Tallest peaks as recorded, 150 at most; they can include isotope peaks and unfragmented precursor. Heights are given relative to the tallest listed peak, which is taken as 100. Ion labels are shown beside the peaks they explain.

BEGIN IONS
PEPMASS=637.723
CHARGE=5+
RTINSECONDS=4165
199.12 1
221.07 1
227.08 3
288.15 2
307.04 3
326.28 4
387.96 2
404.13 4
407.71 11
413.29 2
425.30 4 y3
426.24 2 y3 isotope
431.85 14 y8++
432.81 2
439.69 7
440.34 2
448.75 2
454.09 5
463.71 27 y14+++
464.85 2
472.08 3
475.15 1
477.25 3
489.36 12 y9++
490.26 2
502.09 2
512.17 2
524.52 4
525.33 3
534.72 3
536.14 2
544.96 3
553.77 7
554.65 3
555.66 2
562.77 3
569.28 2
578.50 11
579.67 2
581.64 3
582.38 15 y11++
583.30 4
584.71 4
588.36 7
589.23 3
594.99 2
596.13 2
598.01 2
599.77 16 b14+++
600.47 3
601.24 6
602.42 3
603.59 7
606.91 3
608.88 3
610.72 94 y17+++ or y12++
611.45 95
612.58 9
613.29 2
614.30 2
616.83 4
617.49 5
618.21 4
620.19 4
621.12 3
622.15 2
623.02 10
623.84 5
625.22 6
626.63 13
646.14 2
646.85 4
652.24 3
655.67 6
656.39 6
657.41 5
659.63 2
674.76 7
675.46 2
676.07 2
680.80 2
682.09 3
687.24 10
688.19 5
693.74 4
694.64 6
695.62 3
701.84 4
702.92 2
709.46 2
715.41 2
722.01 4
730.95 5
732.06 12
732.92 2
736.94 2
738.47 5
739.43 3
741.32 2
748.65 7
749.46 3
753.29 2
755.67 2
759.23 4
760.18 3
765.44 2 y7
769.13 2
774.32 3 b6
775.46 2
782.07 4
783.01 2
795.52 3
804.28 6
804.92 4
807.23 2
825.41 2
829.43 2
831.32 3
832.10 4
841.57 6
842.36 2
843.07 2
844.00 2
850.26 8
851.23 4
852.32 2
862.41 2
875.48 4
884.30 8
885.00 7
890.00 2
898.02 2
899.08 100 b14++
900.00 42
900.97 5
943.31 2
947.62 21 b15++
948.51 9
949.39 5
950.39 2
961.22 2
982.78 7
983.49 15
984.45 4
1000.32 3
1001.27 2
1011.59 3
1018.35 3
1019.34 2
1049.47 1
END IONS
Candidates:
1. FILREDPAYLHYYDPAGGEDPLGAVHLR [99%]
Molecular formula: C147H214N38O42
Calculated monoisotopic mass: 3183.5778 Da
Matched intensity: 32%
Measured neutral mass: 3183.579 Da
Order taken from the database: F1-D6, P7-D14, A16-G17, G18-E19, L22-V25, H26-R28

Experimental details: Digestion was done with trypsin. Precursor fragmentation: CID. Fragment tolerance: 0.5 m/z.